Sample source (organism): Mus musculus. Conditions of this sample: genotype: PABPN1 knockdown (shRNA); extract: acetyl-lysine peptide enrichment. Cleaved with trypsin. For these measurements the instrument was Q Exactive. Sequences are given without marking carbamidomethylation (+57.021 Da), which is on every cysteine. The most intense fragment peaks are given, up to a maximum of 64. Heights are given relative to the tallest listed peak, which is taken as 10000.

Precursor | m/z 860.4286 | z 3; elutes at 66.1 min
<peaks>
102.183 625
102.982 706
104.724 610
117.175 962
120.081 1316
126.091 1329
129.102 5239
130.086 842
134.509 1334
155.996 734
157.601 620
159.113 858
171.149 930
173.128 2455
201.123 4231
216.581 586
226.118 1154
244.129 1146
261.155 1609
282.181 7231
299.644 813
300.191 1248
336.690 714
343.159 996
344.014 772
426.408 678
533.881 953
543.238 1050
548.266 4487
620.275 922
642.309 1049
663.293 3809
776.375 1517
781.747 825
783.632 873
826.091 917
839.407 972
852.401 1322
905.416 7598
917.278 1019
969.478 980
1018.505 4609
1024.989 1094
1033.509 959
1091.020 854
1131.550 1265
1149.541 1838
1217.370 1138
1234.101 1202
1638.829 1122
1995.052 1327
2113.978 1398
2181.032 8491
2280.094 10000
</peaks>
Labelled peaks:
261.155 y2 +NK
548.266 y5 +GTE
663.293 y6 +D
776.375 y7 +L
905.416 y8 +E
1018.505 y9 +I
1149.541 y10 +M
969.478 y16 2+
1033.509 y17 2+ +Q
2181.032 y18 +D
1091.020 y18 2+
2280.094 y19 +V
201.123 b2 +LS
300.191 b3 +V
129.102 y1-H2O
130.086 y1-NH3
244.129 y2-NH3
1024.989 y17-NH3 2+
282.181 b3-H2O
173.128 a2
343.159 VDQ internal
543.238 DQEK[Acetyl] internal
120.081 immonium F
126.091 immonium K(ac)-NH3
Possible sequences:
  LSVVDQEK[Acetyl]VDKFMIELDGTENK [more likely than not, 65%]
  LSVVDQEKVDK[Acetyl]FMIELDGTENK [less likely, 25%]
Protein: Beta-enolase (Eno3, P21550)
Position in protein: 82-103
Precursor neutral mass: 2578.264 Da